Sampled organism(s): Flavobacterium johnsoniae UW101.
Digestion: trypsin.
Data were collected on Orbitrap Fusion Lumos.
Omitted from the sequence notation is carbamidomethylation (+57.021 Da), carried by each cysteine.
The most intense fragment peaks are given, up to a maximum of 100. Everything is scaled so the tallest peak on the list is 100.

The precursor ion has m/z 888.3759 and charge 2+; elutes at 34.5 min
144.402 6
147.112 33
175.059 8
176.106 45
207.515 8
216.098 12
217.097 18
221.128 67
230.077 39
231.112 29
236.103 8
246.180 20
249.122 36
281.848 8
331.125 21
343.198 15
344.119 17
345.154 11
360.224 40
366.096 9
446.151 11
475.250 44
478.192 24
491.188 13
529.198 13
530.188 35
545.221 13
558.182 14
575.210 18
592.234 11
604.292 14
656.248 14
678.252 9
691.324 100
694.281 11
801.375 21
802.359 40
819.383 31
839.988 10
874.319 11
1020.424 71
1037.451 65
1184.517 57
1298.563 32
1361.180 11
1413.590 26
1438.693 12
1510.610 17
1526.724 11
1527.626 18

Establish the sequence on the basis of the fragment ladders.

The precursor is at m/z 888.3759, its charge is 2+, and its neutral mass is 1774.737 Da.

Here is the y series, read from the C-terminus and starting from water plus a proton (19.018):
y1 147.112: +128.094 = K
y2 246.180: +99.068 = V
y3 360.224: +114.044 = N
y4 475.250: +115.026 = D
y5 604.292: +129.042 = E
y6 691.324: +87.032 = S
y7 819.383: +128.059 = Q
y ion 1037.451: +218.068 = a gap consistent with A + M(+15.99), or M + S
y ion 1184.517: +147.066 = F
y ion 1298.563: +114.046 = N
y ion 1413.590: +115.027 = D
y ion 1527.626: +114.036 = N
What is left from the last y ion to MH+: 248.12 = a gap consistent with F + T

The b-ion series, read from the N-terminus, with a start of 1.007 (one proton):
b2 249.122: +248.115 = a gap consistent with F + T
b4 478.192: +229.070 = a gap consistent with D + N
b5 592.234: +114.042 = N

So far the sequence reads [gap 248.115]NDNF[gap 218.068]QSEDNVK, with masses in place of the unread parts.

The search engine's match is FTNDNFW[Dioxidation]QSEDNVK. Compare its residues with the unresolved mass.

The gap of 248.115 is FT, calculated 248.116.
The gap of 218.068 is W[Dioxidation], calculated 218.069.
The whole peptide comes to 1774.743 Da, against 1774.737 measured.

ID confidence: 90%
Peak annotations: 147.112 y1; 246.180 y2; 360.224 y3; 475.250 y4; 604.292 y5; 691.324 y6; 819.383 y7; 1037.451 y8; 1184.517 y9; 1298.563 y10; 1413.590 y11; 1527.626 y12; 249.122 b2; 478.192 b4; 592.234 b5; 343.198 y3-NH3; 801.375 y7-H2O; 802.359 y7-NH3; 1020.424 y8-NH3; 1510.610 y12-NH3; 231.112 b2-H2O; 345.154 b3-H2O; 575.210 b5-NH3; 221.128 a2; 216.098 int TN; 230.077 int ND; 331.125 int TND; 344.119 int NDN; 446.151 int SEDN; 491.188 int NDNF